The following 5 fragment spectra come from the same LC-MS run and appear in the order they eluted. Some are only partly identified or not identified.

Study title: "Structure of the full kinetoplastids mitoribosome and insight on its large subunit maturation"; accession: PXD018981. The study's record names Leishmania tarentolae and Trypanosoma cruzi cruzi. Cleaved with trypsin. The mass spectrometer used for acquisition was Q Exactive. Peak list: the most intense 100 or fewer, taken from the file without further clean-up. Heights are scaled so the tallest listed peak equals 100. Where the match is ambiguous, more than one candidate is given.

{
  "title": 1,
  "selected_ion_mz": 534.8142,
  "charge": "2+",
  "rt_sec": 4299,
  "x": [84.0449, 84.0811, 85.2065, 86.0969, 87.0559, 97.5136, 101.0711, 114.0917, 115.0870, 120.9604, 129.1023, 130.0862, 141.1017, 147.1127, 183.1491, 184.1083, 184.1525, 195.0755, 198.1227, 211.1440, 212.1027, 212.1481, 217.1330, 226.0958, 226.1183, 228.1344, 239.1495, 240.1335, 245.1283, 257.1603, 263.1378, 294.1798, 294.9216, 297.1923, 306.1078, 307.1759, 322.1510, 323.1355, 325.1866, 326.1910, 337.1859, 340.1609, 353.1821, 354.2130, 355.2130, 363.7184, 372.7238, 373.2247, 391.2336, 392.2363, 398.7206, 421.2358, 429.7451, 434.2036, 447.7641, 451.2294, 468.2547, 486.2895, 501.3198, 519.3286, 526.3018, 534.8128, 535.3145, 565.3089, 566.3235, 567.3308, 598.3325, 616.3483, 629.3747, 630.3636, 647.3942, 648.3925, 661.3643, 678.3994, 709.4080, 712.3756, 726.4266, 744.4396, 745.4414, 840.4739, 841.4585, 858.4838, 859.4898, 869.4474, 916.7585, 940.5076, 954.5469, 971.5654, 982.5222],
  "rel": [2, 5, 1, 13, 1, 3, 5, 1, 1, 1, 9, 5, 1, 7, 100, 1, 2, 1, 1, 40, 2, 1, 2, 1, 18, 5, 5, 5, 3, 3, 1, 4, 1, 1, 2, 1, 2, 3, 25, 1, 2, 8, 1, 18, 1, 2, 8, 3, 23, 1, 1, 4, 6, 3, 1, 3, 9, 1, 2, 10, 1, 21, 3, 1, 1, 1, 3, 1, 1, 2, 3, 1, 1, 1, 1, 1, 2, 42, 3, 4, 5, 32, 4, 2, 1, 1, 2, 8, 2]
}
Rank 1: unidentified

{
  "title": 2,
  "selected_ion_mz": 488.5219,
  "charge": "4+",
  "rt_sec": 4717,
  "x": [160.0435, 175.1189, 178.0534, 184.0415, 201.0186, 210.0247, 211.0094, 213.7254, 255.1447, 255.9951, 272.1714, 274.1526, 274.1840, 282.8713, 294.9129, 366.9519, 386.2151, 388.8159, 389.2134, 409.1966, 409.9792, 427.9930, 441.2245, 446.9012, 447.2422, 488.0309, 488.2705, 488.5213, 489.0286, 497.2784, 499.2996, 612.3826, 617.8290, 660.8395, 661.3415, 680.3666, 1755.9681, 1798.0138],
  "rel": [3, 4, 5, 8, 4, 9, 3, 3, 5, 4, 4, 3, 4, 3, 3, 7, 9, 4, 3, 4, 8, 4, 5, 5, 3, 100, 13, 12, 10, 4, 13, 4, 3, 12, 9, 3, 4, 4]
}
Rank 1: none found

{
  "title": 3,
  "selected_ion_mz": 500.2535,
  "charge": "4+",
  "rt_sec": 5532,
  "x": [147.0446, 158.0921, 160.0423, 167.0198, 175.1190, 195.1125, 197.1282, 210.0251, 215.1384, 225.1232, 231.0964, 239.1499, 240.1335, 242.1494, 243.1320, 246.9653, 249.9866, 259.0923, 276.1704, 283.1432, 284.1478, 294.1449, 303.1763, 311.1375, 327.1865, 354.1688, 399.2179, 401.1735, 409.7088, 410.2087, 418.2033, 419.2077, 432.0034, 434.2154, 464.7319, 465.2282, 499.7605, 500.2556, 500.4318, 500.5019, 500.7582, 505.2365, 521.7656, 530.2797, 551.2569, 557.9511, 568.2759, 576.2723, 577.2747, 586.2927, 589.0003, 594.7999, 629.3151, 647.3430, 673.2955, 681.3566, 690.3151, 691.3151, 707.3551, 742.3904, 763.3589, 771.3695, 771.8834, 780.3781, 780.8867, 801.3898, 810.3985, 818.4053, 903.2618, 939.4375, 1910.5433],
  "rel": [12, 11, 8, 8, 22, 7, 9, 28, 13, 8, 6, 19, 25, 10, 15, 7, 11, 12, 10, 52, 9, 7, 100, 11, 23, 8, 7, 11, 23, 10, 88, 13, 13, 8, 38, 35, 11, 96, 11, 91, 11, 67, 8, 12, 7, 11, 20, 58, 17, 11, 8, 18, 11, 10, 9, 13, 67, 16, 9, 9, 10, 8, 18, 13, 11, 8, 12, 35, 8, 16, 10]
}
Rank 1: not identified

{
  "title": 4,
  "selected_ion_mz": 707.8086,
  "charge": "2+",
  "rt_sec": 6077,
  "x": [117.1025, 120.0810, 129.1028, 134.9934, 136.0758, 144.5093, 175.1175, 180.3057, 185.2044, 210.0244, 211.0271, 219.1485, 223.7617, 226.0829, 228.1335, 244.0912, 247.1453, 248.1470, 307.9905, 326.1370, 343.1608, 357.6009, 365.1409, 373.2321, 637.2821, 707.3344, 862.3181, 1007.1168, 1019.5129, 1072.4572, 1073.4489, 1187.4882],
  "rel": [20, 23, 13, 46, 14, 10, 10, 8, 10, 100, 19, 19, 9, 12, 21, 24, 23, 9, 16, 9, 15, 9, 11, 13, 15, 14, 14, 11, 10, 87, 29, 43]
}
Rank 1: unassigned

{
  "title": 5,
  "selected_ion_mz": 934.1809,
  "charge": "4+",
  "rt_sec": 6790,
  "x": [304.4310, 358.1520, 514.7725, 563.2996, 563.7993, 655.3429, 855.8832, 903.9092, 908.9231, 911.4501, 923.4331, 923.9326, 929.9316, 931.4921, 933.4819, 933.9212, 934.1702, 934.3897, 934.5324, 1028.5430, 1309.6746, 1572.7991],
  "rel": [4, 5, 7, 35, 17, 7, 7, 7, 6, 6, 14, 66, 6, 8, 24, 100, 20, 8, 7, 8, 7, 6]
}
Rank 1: no confident match